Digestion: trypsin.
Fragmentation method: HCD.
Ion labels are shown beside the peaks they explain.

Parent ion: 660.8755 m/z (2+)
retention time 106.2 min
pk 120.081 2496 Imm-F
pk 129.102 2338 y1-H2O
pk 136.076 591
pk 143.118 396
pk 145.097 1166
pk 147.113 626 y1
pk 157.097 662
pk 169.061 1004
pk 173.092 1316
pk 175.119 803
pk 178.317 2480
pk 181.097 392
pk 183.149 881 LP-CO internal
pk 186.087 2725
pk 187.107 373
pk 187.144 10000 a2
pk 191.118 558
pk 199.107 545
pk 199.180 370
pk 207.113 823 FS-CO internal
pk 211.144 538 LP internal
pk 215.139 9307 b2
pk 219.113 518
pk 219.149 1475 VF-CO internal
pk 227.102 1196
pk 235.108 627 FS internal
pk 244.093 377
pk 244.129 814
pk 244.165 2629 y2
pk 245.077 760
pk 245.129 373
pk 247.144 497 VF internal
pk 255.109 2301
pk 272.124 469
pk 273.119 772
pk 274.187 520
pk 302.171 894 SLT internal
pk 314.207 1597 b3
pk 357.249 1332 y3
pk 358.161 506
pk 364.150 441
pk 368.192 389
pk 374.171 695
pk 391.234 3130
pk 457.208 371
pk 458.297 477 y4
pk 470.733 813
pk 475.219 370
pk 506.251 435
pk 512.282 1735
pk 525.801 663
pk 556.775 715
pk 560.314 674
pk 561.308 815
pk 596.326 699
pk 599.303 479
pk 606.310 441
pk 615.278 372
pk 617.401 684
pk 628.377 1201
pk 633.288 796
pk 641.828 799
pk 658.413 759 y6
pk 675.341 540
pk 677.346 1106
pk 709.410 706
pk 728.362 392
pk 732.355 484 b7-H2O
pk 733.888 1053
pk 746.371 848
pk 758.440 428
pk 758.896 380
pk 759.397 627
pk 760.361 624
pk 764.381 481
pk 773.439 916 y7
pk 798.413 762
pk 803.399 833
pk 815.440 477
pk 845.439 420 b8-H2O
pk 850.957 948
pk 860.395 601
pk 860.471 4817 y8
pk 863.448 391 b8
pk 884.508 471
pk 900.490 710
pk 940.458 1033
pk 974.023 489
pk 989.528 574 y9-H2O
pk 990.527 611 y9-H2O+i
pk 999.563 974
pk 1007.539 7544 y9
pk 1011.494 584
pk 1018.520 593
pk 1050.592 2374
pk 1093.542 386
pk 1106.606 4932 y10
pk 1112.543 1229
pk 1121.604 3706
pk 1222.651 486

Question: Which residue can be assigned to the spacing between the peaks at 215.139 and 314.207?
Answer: It works out to 99.068, which fits valine (V) (residue mass 99.068).

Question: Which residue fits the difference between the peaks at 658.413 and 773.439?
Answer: The spacing comes out at 115.026. That corresponds to aspartate (D), residue mass 115.027.

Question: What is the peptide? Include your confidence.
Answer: TLVFSDSLTLPK
Match confidence: 0.99
Likely co-fragmented peptide: GVDELLAAVTAHQDGASVAR (3+), giving 157.10 -> b2, 175.12 -> y1, 272.12 -> b3, 560.31 -> y6, 675.34 -> y7, 803.40 -> y8, 940.46 -> y9, 1011.49 -> y10, 1112.54 -> y11